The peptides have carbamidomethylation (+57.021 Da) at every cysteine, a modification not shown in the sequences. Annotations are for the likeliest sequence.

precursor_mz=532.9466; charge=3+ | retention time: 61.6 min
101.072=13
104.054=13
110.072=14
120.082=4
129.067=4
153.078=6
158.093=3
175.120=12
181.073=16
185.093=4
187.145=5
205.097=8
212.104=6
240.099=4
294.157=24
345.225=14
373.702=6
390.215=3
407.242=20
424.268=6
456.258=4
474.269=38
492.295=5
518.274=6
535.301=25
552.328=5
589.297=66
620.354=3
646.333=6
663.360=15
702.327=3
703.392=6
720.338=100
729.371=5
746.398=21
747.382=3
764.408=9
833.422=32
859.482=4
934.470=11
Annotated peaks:
- 175.120: y1 +R
- 345.225: y3 +GL
- 474.269: y4 +E
- 589.297: y5 +D
- 720.338: y6 +M
- 833.422: y7 +L
- 934.470: y8 +T
- 181.073: b1 +[Carbamyl]-H
- 294.157: b2 +I
- 407.242: b3 +L
- 535.301: b4 +Q
- 663.360: b5 +Q
- 764.408: b6 +T
- 158.093: y1-NH3
- 456.258: y4-H2O
- 702.327: y6-H2O
- 518.274: b4-NH3
- 646.333: b5-NH3
- 746.398: b6-H2O
- 747.382: b6-NH3
- 373.702: b6-H2O²⁺
- 859.482: b7-H2O
- 153.078: a1
- 101.072: imm Q
- 104.054: imm M
- 110.072: imm H
Candidate peptides: {"[Carbamyl]-HILQQTLMDEGLR": "secure, 99%"}
Modified residues: carbamylation on the N-terminus | Chemical formula: C67H113N21O22S | Mass error: +5.6 ppm | Matched intensity: 88% | Cleavages seen: 11 of 12

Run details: Taxon: Homo sapiens. Protease used: trypsin. Fragmented by HCD.